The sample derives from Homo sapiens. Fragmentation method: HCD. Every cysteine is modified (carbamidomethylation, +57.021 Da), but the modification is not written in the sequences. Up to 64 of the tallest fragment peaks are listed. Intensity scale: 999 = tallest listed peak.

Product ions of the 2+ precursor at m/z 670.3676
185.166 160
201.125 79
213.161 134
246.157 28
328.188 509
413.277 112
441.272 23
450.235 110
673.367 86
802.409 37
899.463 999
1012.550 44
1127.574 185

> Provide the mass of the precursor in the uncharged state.
1338.721 Da, i.e. (m/z − 1.00728) × 2.

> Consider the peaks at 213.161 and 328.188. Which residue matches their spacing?
The peaks are 115.027 apart, matching aspartate (D) with residue mass 115.027.

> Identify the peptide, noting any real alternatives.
{"LVDIPEGQLEAR": "99%"}

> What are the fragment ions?
a2+ at 185.166; b2+ at 213.161; y2+ at 246.157; b3+ at 328.188; a4+ at 413.277; b4+ at 441.272; y8++ at 450.235; y6+ at 673.367; y7+ at 802.409; y8+ at 899.463; y9+ at 1012.550; y10+ at 1127.574

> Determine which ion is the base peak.
mz=899.463; ion=y8+; description=the last 8 residues (PEGQLEAR), charge 1+

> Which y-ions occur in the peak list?
y2, y6, y7, y8, y9 and y10.

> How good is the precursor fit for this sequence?
The calculated value is m/z 670.3644, and the resulting error is +4.7 ppm.

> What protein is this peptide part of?
Sulfhydryl oxidase 1 (QSOX1, O00391), residues 678 to 689.